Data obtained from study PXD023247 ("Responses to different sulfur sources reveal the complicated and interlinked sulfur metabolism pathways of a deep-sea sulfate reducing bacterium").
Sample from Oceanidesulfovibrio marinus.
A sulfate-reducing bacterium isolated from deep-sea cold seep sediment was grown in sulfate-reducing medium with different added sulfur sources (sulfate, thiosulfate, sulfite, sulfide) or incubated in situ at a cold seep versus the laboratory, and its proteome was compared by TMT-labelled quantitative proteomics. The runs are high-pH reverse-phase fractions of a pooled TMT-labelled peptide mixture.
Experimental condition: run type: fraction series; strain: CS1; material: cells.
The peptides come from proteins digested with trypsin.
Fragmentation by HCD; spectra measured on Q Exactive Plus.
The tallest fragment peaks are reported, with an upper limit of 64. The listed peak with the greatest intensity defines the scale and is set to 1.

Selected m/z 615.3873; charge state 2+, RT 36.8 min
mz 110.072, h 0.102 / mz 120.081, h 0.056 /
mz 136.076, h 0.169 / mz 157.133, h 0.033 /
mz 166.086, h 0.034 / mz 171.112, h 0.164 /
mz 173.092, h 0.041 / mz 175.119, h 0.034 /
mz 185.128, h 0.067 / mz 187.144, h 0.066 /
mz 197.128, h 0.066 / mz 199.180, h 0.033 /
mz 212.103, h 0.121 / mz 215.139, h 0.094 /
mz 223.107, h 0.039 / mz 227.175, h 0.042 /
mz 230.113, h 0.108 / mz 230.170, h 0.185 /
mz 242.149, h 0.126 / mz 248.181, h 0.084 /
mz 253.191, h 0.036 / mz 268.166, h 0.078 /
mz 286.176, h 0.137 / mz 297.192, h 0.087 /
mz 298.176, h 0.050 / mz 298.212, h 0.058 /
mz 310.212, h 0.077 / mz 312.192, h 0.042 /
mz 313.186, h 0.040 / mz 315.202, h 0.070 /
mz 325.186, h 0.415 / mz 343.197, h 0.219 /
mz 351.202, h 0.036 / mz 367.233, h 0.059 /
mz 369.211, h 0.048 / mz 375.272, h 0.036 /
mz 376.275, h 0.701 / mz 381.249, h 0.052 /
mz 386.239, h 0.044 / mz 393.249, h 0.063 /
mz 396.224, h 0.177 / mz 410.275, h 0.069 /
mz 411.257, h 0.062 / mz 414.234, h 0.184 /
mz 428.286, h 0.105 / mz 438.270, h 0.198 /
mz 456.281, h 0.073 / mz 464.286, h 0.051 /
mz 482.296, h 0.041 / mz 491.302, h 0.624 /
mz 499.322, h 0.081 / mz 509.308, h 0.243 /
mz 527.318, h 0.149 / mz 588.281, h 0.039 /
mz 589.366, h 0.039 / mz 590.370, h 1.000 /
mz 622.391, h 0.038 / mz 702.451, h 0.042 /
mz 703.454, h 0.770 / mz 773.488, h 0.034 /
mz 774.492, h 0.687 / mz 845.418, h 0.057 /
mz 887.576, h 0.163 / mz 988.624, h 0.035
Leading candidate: LGATLAIVDK(+229.16), very high
Matched intensity: 77%
Bond coverage: 8 of 9
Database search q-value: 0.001
Organism: Oceanidesulfovibrio marinus
Observed mass: 1228.760 Da
Residues the ladder does not order: L1-G2
Assignments: 157.133 is internal-LA-CO | 171.112 is b(2) | 173.092 is internal-AT | 185.128 is internal-LA | 187.144 is internal-TL-CO | 197.128 is internal-TL-H2O | 212.103 is internal-GAT-H2O | 215.139 is internal-TL | 230.113 is internal-GAT | 230.170 is whole tag | 242.149 is b(3) | 268.166 is internal-ATL-H2O | 286.176 is internal-ATL | 298.212 is internal-LAI | 315.202 is a(4) | 325.186 is b(4)-H2O | 343.197 is b(4) | 376.275 is y(1) | 428.286 is a(5) | 438.270 is b(5)-H2O | 456.281 is b(5) | 491.302 is y(2) | 499.322 is a(6) | 509.308 is b(6)-H2O | 527.318 is b(6) | 590.370 is y(3) | 622.391 is b(7)-H2O | 703.454 is y(4) | 774.492 is y(5) | 887.576 is y(6) | 988.624 is y(7)